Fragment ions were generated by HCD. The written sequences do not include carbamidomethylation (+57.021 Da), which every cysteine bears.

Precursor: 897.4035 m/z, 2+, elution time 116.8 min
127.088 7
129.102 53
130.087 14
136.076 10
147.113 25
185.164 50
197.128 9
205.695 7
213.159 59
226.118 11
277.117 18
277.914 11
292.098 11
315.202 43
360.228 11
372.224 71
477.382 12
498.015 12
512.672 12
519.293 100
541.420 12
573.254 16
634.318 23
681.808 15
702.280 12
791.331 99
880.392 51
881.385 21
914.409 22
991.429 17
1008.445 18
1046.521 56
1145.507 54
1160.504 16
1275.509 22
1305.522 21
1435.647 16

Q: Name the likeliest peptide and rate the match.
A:
1) VLFECHQMDDFGPAK, probability 0.99

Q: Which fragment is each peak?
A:
129.102 → y1-H2O
130.087 → y1-NH3
147.113 → y1
185.164 → a2
213.159 → b2
226.118 → int GPA
277.117 → int FE
315.202 → y3
360.228 → b3
372.224 → y4
519.293 → y5
573.254 → y10²⁺
634.318 → y6
791.331 → y13²⁺
880.392 → y8
914.409 → b7
991.429 → y9-NH3
1008.445 → y9
1145.507 → y10
1275.509 → b10
1305.522 → y11

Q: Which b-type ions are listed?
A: b2, b3, b7 and b10.

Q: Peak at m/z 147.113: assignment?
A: The peak at m/z 147.113 is y1: the last residue (K), charge 1+.